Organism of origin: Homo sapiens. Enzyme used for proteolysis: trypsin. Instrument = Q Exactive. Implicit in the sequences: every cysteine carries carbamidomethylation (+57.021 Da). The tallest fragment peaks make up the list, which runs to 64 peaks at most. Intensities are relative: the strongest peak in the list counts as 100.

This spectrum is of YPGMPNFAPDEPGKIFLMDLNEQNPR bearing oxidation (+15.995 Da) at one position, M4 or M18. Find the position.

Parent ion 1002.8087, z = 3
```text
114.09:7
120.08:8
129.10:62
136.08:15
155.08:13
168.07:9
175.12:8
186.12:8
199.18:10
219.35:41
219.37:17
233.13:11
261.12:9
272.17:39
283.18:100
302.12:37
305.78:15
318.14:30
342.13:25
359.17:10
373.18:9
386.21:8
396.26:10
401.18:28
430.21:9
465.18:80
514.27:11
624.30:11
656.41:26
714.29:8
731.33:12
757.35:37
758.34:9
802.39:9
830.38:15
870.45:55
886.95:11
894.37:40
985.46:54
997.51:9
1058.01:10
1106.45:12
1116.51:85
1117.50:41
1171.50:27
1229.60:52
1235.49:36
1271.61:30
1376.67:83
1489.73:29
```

The modified residue is M4: YPGM[Oxidation]PNFAPDEPGKIFLMDLNEQNPR. Take b_4 at 465.18, y_10 at 1229.60 and y_11 at 1376.67: this evidence fits M4 and not M18.

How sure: confident
Assignments: 175.12 is y_1 | 272.17 is y_2 | 386.21 is y_3 | 514.27 is y_4 | 757.35 is y_6 | 870.45 is y_7 | 985.46 is y_8 | 1116.51 is y_9 | 1229.60 is y_10 | 1376.67 is y_11 | 1489.73 is y_12 | 1271.61 is y_22(2+) | 261.12 is b_2 | 318.14 is b_3 | 465.18 is b_4 | 894.37 is b_8 | 1106.45 is b_10 | 1235.49 is b_11 | 401.18 is b_4-64 | 830.38 is b_8-64 | 1171.50 is b_11-64 | 233.13 is a_2 | 155.08 is int. PG | 186.12 is int. GK | 283.18 is int. PGK | 302.12 is int. PGM[Oxidation] | 342.13 is int. PDE | 359.17 is int. PNF | 396.26 is int. PGKI | 430.21 is int. PNFA | 624.30 is int. PDEPGK | 656.41 is int. PGKIFL | 120.08 is immonium F | 136.08 is immonium Y